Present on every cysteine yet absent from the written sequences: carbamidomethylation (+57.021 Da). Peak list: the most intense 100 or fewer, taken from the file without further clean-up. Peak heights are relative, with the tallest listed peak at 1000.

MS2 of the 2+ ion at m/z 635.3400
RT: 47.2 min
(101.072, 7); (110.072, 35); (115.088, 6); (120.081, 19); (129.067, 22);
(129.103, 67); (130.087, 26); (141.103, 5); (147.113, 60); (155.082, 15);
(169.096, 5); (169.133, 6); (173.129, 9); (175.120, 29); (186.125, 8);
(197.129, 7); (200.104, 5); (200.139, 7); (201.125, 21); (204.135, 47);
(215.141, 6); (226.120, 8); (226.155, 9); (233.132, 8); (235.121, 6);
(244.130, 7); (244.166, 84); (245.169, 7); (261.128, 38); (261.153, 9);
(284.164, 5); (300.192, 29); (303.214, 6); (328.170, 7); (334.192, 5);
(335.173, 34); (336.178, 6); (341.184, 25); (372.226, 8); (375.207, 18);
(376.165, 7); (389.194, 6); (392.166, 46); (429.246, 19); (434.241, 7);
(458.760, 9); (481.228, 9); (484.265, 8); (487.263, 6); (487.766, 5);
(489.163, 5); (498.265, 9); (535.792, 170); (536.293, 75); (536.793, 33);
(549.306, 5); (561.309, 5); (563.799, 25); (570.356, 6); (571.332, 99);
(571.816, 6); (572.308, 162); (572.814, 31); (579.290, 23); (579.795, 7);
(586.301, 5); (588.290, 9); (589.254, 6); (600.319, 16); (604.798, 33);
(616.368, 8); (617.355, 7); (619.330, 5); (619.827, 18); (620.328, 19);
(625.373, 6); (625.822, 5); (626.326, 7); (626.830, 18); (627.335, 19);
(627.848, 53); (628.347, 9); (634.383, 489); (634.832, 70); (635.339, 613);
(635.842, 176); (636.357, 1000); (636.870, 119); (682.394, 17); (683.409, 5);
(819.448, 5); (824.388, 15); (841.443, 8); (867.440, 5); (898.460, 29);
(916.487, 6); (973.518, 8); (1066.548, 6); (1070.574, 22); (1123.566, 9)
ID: AGAPGPHGPVGPAGK, probability 99%
Modifications: none
Monoisotopic mass: 1268.6626 Da
Backbone bonds with an ion: 12 of 14
From protein: Collagen alpha-2(I) chain (COL1A2, P08123)
Residues: 960-974
Order taken from the database: A1-G2, P9-V10
Fragment annotation: 101.07: a(2)+ | 110.07: immonium H | 129.07: b(2)+ | 129.10: y(1)-H2O+ | 130.09: y(1)-NH3+ | 147.11: y(1)+ | 186.13: y(2)-H2O+ | 200.10: b(3)+ | 204.14: y(2)+ | 226.12: internal-GAP | 372.23: y(4)+ | 389.19: internal-PGPH | 429.25: y(5)+ | 458.76: y(10)++ | 487.26: y(11)++ | 487.77: y(11)++ isotope | 498.27: b(12)++ | 535.79: y(12)++ | 536.29: y(12)++ isotope | 536.79: y(12)++ 2nd isotope | 588.29: b(7)+ | 625.37: y(7)+ | 626.33: prec-H2O++ | 626.83: prec-NH3++ | 627.34: prec-NH3++ isotope | 635.34: prec++ | 635.84: prec++ isotope | 682.39: y(8)+ | 819.45: y(9)+ | 841.44: b(10)+ | 898.46: b(11)+ | 916.49: y(10)+ | 973.52: y(11)+ | 1066.55: b(13)+ | 1070.57: y(12)+ | 1123.57: b(14)+

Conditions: Sampled organism(s): Homo sapiens. Recorded for this sample: material: cells; extract: HLA class I bound peptides (immunoprecipitation); fraction: SCX fraction 2. Fragmentation by HCD.